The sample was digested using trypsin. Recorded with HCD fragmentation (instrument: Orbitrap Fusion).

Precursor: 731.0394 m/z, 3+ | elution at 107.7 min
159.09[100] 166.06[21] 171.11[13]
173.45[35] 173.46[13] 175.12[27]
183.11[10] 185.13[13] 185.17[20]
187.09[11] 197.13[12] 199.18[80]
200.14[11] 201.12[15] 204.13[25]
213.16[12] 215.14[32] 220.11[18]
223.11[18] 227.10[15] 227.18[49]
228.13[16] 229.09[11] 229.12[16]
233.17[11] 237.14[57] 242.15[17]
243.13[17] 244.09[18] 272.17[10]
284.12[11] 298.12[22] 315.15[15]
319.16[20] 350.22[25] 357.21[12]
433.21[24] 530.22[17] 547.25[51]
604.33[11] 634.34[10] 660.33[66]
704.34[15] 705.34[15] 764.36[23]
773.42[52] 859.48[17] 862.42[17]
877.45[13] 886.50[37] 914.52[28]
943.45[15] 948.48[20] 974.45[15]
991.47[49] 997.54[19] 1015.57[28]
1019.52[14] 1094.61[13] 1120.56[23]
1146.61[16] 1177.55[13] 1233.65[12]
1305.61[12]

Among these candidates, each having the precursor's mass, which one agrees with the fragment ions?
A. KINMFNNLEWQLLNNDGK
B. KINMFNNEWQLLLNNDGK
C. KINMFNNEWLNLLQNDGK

It's B: KINMFNNEWQLLLNNDGK. The b and y ion matches total 8 for A, 12 for B and 7 for C.

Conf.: secure
Marked peaks: 204.13 = y2 +GK, 319.16 = y3 +D, 433.21 = y4 +N, 547.25 = y5 +N, 660.33 = y6 +L, 773.42 = y7 +L, 886.50 = y8 +L, 634.34 = b5, 862.42 = b7 +NN, 991.47 = b8 +E, 1177.55 = b9 +W, 1305.61 = b10 +Q, 530.22 = y5-NH3, 997.54 = y9-NH3, 974.45 = b8-NH3, 159.09 = imm W